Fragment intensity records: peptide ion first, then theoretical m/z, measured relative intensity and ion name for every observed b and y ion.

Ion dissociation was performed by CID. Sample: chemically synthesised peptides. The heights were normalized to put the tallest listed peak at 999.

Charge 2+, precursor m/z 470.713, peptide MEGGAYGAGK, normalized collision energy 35
	147.11|3 = y1
	204.13|16 = y2
	248.13|3 = y5++
	261.09|375 = b2
	275.17|6 = y3
	312.16|3 = y7++
	318.11|28 = b3
	332.19|42 = y4
	340.67|4 = y8++
	375.13|12 = b4
	405.19|13 = y9++
	446.17|20 = b5
	495.26|72 = y5
	566.29|25 = y6
	609.23|16 = b6
	623.31|49 = y7
	666.26|5 = b7
	680.34|999 = y8
	737.29|11 = b8
	794.31|9 = b9
	809.38|179 = y9

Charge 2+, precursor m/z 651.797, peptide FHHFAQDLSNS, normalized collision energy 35
	220.09|65 = y2
	285.13|142 = b2
	307.12|129 = y3
	320.65|1 = b5++
	384.68|10 = b6++
	420.21|106 = y4
	422.19|81 = b3
	442.20|46 = b7++
	498.74|402 = b8++
	535.24|115 = y5
	542.25|352 = b9++
	569.26|110 = b4
	578.26|28 = y10++
	599.28|999 = b10++
	640.30|164 = b5
	663.29|64 = y6
	734.33|69 = y7
	768.36|408 = b6
	881.40|55 = y8
	883.38|391 = b7
	996.47|796 = b8
	1018.46|118 = y9
	1083.50|338 = b9
	1155.52|3 = y10
	1197.54|2 = b10

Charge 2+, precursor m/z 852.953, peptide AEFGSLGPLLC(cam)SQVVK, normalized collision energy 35
	246.18|7 = y2
	345.25|21 = y3
	348.16|15 = b3
	405.18|24 = b4
	473.31|26 = y4
	492.21|24 = b5
	522.30|12 = y9++
	550.81|22 = y10++
	560.34|101 = y5
	605.29|105 = b6
	607.35|15 = y11++
	650.87|17 = y12++
	662.31|90 = b7
	679.38|44 = y13++
	720.37|293 = y6
	752.91|346 = y14++
	759.37|7 = b8
	817.43|11 = y15++
	833.45|134 = y7
	872.45|26 = b9
	946.54|14 = y8
	985.54|93 = b10
	1043.59|655 = y9
	1100.61|999 = y10
	1145.57|32 = b11
	1213.70|147 = y11
	1232.60|10 = b12
	1300.73|44 = y12
	1357.75|42 = y13
	1360.66|19 = b13
	1459.72|33 = b14
	1504.82|7 = y14
	1558.79|55 = b15

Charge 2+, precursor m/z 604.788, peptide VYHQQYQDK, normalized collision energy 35
	262.14|38 = y2
	263.14|21 = b2
	277.13|7 = y4++
	390.20|24 = y3
	400.20|86 = b3
	405.19|8 = y6++
	410.19|9 = b6++
	473.72|999 = y7++
	474.22|999 = b7++
	528.26|76 = b4
	531.74|39 = b8++
	553.26|81 = y4
	555.25|208 = y8++
	656.32|64 = b5
	681.32|118 = y5
	809.38|152 = y6
	819.38|49 = b6
	946.44|140 = y7
	947.44|94 = b7
	1062.46|81 = b8
	1109.50|4 = y8

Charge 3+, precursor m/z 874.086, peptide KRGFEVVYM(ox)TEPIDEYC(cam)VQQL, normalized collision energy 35
	260.16|33 = y2
	285.20|10 = b2
	342.22|12 = b3
	359.21|35 = b6++
	388.22|44 = y3
	408.74|155 = b7++
	487.29|28 = y4
	489.29|17 = b4
	490.27|61 = b8++
	563.79|60 = b9++
	614.31|76 = b10++
	618.34|56 = b5
	647.32|124 = y5
	678.83|999 = b11++
	717.40|79 = b6
	727.36|83 = b12++
	783.90|111 = b13++
	810.38|156 = y6
	816.47|173 = b7
	841.42|215 = b14++
	905.94|54 = b15++
	939.42|30 = y7
	979.54|23 = b8
	987.47|174 = b16++
	1054.45|38 = y8
	1067.48|284 = b17++
	1117.02|859 = b18++
	1167.54|40 = y9
	1227.62|9 = b10
	1245.08|160 = b20++
	1246.58|12 = y20++
	1264.59|253 = y10
	1356.66|11 = b11
	1393.63|25 = y11
	1453.71|2 = b12
	1494.68|39 = y12
	1641.71|34 = y13
	1804.78|10 = y14
	1903.85|2 = y15